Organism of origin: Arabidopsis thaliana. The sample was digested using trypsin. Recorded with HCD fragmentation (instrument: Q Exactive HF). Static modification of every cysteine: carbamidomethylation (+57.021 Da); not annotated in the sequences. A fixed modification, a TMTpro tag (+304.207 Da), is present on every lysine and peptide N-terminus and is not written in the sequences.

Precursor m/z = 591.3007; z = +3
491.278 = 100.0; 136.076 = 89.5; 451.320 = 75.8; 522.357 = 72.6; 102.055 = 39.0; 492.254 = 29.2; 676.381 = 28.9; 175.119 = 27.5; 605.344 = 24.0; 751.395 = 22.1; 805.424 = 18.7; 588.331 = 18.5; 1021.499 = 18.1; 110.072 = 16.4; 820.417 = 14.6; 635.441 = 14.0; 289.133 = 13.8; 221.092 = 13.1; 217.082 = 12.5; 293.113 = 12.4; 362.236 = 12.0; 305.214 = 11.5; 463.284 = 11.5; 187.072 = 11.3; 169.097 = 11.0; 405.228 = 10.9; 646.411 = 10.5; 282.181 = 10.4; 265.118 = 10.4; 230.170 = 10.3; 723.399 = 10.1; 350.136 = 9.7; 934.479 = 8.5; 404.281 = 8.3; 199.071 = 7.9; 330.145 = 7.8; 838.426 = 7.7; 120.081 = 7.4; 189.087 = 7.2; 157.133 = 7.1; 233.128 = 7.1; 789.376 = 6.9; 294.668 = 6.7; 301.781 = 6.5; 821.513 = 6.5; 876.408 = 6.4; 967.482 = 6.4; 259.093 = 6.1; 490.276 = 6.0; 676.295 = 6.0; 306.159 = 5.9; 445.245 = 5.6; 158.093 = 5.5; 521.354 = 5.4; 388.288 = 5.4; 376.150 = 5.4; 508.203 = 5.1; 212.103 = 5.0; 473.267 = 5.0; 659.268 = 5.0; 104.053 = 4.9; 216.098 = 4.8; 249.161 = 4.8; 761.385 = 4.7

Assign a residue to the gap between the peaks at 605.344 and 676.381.
The residue mass of alanine (A) is 71.037, which matches the gap of 71.037.

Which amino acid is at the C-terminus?
Arginine (R)

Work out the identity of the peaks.
m/z 175.119: y1
m/z 306.159: y2
m/z 405.228: y3
m/z 492.254: y4
m/z 605.344: y5
m/z 676.381: y6
m/z 805.424: y7
m/z 1021.499: y9
m/z 362.236: b1
m/z 491.278: b2
m/z 588.331: b3
m/z 751.395: b4
m/z 838.426: b5
m/z 158.093: y1-NH3
m/z 289.133: y2-NH3
m/z 473.267: b2-H2O
m/z 820.417: b5-H2O
m/z 463.284: a2
m/z 723.399: a4
m/z 189.087: internal SE-CO
m/z 199.071: internal SE-H2O
m/z 217.082: internal SE
m/z 259.093: internal EE
m/z 102.055: imm E
m/z 104.053: imm M
m/z 136.076: imm Y
m/z 305.214: tag ion

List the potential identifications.
GEPYSEEAISVMR
Certainty: firm

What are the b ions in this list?
b1, b2, b3, b4 and b5.

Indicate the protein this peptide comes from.
Ribonuclease TUDOR 1 (TSN1, Q8VZG7), residues 626 to 638 (other genes whose proteins hold it: 2).